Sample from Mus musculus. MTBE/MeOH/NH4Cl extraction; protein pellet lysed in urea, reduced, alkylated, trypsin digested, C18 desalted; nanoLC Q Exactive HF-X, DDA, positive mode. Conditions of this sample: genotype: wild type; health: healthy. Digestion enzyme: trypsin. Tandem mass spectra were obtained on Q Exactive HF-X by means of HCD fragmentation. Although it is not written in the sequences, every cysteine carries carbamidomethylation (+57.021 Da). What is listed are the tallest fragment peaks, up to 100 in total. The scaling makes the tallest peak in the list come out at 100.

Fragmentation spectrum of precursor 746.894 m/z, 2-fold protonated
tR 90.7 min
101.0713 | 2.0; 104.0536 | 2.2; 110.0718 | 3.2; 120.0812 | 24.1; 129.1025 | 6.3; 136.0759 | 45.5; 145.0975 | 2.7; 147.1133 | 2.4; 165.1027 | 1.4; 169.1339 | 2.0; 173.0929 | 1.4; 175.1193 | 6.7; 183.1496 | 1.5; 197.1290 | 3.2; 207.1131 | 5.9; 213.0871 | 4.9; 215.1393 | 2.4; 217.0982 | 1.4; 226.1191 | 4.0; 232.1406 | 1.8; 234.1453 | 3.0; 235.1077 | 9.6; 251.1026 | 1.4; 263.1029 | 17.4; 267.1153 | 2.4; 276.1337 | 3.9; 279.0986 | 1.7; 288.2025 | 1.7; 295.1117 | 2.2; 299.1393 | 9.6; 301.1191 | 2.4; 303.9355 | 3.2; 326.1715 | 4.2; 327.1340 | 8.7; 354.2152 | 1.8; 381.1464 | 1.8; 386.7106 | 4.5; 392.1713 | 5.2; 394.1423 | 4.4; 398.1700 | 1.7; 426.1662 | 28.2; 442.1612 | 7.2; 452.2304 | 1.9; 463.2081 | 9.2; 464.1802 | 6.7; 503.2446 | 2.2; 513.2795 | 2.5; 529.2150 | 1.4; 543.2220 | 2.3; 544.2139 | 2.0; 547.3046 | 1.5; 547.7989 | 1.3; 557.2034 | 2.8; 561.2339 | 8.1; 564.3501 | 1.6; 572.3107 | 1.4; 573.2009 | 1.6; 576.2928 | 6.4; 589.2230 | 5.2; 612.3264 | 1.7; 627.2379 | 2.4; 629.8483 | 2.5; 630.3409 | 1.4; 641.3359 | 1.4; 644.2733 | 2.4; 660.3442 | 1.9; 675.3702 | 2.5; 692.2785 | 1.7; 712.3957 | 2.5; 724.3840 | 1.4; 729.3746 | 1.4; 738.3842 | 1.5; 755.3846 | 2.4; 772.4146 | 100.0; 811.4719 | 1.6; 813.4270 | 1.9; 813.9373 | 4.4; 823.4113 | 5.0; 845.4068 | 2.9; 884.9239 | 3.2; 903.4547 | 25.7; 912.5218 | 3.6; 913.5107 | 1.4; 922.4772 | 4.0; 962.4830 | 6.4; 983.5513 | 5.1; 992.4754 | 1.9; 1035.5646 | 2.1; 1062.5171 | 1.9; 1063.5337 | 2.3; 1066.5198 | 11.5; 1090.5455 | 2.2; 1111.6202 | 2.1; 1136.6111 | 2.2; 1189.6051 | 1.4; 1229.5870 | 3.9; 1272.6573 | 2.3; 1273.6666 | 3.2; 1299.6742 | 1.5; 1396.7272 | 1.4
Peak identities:
147.1133  y1+ +K
234.1453  y2+ +S
712.3957  y6+
811.4719  y7+ +V
912.5218  y8+ +T
983.5513  y9+ +A
1111.6202  y10+ +Q
629.8483  y11++ +F
235.1077  b2+ +SF
129.1025  y1-H2O+
547.3046  y10-H2O++
547.7989  y10-NH3++
217.0982  b2-H2O+
207.1131  a2+
738.3842  precursor-NH3++
101.0713  imm. Q
110.0718  imm. H
120.0812  imm. F
Sequence: SFFQATVEHLVSK (0.90)
Modified residues: none
Molecular formula: C69H105N17O20
Share of listed intensity explained: 15%
Bond coverage: 8 of 12
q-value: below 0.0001
Taxon: Mus musculus
Observed mass: 1491.773 Da
Residues the ladder does not order: S1-F2, E8-V11
Another precursor seems to contribute: FDYYMPVIAGCR [z=2] - y1+ 175.1193, b2+ 263.1029, y3+ 392.1713, b3+ 426.1662, y4+ 463.2081, y5+ 576.2928, y7+ 772.4146, y8+ 903.4547, y9+ 1066.5198, y10+ 1229.5870